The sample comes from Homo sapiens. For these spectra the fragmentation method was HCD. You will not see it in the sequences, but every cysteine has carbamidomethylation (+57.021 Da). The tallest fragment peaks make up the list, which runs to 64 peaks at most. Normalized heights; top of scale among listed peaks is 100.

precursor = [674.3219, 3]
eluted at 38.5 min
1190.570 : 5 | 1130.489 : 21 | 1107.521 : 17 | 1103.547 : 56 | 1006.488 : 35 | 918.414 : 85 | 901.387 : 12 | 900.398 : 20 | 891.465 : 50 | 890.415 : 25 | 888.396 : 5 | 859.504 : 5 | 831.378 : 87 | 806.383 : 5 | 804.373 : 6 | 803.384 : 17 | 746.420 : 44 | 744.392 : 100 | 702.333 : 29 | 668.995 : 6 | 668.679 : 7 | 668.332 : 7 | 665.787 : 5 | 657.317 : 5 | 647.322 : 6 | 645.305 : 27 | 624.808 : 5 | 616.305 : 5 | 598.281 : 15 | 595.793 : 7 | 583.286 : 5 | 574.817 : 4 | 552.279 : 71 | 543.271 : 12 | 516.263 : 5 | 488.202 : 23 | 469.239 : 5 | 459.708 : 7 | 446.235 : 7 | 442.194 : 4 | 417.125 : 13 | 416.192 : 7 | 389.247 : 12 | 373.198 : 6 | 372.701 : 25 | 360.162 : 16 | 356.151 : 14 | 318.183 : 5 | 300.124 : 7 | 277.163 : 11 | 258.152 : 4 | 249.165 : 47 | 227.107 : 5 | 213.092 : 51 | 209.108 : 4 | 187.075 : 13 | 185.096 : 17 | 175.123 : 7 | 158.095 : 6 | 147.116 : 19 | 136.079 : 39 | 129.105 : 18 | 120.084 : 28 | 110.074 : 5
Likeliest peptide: GKRSSEGESPDFPEELEK (confidence 0.90)
Molecular formula: C85H133N23O34; Intensity explained: 49%; Bonds covered: 8 of 17; Observed mass: 2019.944 Da; Residues the ladder does not order: G1-E8, L16-E17
Assigned peaks: 120.084 is immonium F, 129.105 is y1-H2O, 147.116 is y1, 258.152 is y2-H2O, 300.124 is internal SPD, 356.151 is internal PEE, 360.162 is internal PDF, 372.701 is y6(2+), 389.247 is y3, 446.235 is y7(2+), 469.239 is internal PEEL, 543.271 is y9-H2O(2+), 552.279 is y9(2+), 595.793 is y10(2+), 598.281 is internal PEELE, 647.322 is y5, 668.332 is precursor-H2O(3+), 744.392 is y6, 831.378 is y15-H2O(2+), 891.465 is y7, 1006.488 is y8, 1103.547 is y9, 1190.570 is y10